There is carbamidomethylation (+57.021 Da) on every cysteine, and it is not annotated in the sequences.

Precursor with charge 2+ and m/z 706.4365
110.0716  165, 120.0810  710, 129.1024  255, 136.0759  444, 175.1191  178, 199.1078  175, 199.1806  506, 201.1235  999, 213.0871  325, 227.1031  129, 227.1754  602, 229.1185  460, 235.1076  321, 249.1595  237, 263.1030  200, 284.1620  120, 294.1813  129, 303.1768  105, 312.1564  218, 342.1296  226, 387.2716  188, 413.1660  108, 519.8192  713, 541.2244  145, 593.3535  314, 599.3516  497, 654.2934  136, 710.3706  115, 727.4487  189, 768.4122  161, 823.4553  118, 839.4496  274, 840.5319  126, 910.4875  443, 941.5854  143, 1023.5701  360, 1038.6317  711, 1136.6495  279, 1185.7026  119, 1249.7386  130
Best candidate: LLFPTLKPDVLR
Reliability: 99%
Modifications: none
Molecular formula: C68H114N16O16
Calculated monoisotopic mass: 1410.8599 Da
Precursor mass error: -1.0 ppm
Intensity explained: 49%
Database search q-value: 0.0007
Species: Saccharomyces cerevisiae
Precursor neutral mass: 1410.858 Da
Annotation: F immonium (120.0810); y1 (175.1191); internal-PT (199.1078); a2 (199.1806); internal-PD (213.0871); b2 (227.1754); internal-PDV (312.1564); y3 (387.2716); y9++ (519.8192); y10++ (593.3535); y5 (599.3516); y6 (727.4487); y7 (840.5319); y8 (941.5854); y9 (1038.6317); y10 (1185.7026)

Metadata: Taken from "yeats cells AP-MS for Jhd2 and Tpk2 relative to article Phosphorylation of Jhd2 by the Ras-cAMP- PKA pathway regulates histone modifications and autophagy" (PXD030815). This one is from Saccharomyces cerevisiae. Recorded for this sample: material: affinity-purified protein complexes from cell lysate; medium: YPD rich medium; time: grown to OD600 1.0; extract: anti-FLAG or IgG bead affinity purification, on-bead trypsin digest. The proteins were cleaved with trypsin. MS2 spectra: HCD, acquired on Q Exactive HF.